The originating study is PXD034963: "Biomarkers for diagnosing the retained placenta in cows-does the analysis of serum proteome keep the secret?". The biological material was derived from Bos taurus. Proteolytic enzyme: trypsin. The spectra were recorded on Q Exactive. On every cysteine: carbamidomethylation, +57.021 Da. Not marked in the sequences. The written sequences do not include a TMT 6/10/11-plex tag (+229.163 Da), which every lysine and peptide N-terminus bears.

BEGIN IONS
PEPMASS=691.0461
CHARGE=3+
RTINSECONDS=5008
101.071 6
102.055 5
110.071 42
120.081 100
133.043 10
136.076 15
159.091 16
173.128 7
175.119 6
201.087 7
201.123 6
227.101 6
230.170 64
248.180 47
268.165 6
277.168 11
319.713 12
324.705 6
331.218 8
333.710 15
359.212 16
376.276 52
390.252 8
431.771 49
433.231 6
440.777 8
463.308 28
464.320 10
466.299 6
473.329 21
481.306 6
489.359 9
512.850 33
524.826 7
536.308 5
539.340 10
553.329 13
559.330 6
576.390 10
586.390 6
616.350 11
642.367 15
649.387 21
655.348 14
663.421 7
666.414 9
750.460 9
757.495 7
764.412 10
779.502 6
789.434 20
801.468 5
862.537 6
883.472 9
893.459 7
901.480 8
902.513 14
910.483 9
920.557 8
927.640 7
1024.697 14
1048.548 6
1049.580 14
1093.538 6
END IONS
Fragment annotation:
- 102.055: E immonium
- 120.081: F immonium
- 133.043: C(cam) immonium
- 230.170: tag ion
- 376.276: y1
- 489.359: y2
- 559.330: b3
- 576.390: y3
- 616.350: b4
- 663.421: y4
- 750.460: y5
- 883.472: b7-H2O
- 893.459: y6-NH3
- 901.480: b7
- 910.483: y6
- 1048.548: b8
Assignment: SLEGPSTFLCSSSLK (prob. 99%)
Modifications: only the fixed ones; Formula: C85[13C]8H153N19[15N]2O29S; Monoisotopic mass: 2070.1073 Da; Error: +4.4 ppm; Explained intensity: 34%; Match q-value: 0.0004; Protein match: Complement component C7 (C7, Q29RQ1); Residues: 664-678
Likely also present: EPSVFIFPPKPK, 3+, precursor 691.76. Ions: y2 473.329, b4 642.367, b5 789.434, b6 902.513, y4 927.640, b7 1049.580